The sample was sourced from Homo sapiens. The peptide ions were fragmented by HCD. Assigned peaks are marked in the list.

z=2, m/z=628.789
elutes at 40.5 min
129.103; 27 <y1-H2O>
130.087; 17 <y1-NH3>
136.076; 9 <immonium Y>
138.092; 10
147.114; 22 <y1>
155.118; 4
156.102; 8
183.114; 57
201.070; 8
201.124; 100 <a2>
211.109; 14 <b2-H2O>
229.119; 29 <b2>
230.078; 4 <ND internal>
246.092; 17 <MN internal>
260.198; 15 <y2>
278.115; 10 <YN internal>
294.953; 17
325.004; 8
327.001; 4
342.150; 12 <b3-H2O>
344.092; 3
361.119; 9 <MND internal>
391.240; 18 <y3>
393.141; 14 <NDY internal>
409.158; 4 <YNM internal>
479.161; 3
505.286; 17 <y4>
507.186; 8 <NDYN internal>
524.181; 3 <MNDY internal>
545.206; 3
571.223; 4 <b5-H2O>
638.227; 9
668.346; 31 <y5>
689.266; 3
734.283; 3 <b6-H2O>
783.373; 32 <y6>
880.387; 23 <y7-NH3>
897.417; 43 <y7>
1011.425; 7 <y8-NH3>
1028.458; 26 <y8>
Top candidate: EVMNDYNMLK
Assignment confidence: 99%
Molecular formula: C53H85N13O18S2
Calculated monoisotopic mass: 1255.5577 Da
Share of listed intensity explained: 79%
Cleavages seen: 8 of 9
Protein: Intraflagellar transport protein 74 homolog (IFT74, Q96LB3)
Precursor neutral mass: 1255.563 Da